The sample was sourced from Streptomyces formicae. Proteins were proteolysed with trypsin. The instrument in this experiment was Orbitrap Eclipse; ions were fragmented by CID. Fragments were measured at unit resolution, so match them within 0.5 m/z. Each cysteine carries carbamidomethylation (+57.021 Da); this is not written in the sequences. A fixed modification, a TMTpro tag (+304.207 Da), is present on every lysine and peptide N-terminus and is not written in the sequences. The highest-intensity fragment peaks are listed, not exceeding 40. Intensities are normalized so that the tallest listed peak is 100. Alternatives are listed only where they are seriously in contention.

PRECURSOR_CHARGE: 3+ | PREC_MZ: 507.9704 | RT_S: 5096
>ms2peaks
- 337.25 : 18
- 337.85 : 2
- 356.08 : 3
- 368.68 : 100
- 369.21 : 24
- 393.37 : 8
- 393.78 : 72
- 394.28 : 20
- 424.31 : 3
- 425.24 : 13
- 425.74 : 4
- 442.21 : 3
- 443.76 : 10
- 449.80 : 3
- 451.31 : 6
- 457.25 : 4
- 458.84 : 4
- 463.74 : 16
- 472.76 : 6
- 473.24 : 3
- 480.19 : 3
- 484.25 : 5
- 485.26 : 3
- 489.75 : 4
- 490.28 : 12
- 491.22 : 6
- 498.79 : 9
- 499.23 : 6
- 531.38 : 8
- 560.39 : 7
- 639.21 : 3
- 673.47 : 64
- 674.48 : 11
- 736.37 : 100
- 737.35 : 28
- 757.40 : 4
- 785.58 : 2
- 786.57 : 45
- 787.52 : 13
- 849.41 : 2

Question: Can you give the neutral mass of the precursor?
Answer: M = (m/z − 1.00728) × 3 = 1520.889 Da.

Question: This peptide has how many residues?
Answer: 11 amino acid residues.

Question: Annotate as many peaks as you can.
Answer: 736.37: y6; 368.68: y6++; 849.41: y7; 425.24: y7++; 560.39: b3; 673.47: b4; 337.25: b4++; 786.57: b5; 393.78: b5++; 737.35: y6 13C; 787.52: b5 13C

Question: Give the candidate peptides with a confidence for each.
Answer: ALALLPEYTAR [99%]

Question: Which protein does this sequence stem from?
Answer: Enoyl-CoA hydratase (KY5_6275, A0A291QIL3), residues 143 to 153.

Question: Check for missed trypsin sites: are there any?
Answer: None were missed.